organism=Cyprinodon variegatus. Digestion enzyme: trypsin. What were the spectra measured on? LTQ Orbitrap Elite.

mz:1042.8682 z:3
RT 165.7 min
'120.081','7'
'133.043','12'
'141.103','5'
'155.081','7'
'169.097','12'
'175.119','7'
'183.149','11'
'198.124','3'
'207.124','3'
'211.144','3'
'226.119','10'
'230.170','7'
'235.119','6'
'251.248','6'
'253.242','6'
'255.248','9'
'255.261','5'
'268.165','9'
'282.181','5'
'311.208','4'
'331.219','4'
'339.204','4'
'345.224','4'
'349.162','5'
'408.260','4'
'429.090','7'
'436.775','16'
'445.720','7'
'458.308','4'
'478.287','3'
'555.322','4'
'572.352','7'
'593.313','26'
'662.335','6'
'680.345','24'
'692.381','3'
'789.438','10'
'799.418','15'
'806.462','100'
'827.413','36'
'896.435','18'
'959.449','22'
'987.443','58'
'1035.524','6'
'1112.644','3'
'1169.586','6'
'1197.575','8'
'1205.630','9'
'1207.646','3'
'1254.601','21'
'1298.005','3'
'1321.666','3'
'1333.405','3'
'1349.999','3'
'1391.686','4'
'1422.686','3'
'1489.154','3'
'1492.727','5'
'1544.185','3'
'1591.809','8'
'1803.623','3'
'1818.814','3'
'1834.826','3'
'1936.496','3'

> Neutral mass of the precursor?
Multiplying (m/z − 1.00728) by 3 gives a neutral mass of 3125.583 Da.

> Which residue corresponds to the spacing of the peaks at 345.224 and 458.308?
A gap of 113.084 fits leucine or isoleucine (L/I), residue mass 113.084.

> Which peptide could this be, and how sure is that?
[TMT6plex]-TFDSFC[Carbamidomethyl]PLGPALVTADAVNDPHNLGIR
Confidence: 99%
Not ruled out: -

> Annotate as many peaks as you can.
120.081 Imm-F | 133.043 Imm-C(cam) | 141.103 int(PA-CO) | 155.081 int(GP) | 169.097 int(PA) | 175.119 y(1) | 183.149 int(PL-CO) | 207.124 int(PH-CO) | 211.144 int(PL) | 226.119 int(GPA) | 230.170 intact tag | 235.119 int(PH) | 268.165 int(PLG) | 282.181 int(PAL) | 331.219 b(1) | 339.204 int(LGPA) | 345.224 y(3) | 349.162 int(PHN) | 458.308 y(4) | 478.287 b(2) | 555.322 y(5)-NH3 | 572.352 y(5) | 593.313 b(3) | 662.335 b(4)-H2O | 680.345 b(4) | 692.381 y(6)-NH3 | 789.438 y(7)-NH3 | 799.418 a(5) | 806.462 y(7) | 827.413 b(5) | 959.449 a(6) | 987.443 b(6) | 1035.524 y(9) | 1169.586 a(8) | 1197.575 b(8) | 1205.630 y(11) | 1254.601 b(9) | 1422.686 b(11) | 1591.809 y(15)

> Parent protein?
Fumarylacetoacetate hydrolase domain containing 2A (A0A3Q2FGK7), residues 217 to 243.

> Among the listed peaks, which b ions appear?
b1, b2, b3, b4, b5, b6, b8, b9 and b11.

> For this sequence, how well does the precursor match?
Taking 1042.8675 as the calculated m/z, the error equals +0.7 ppm.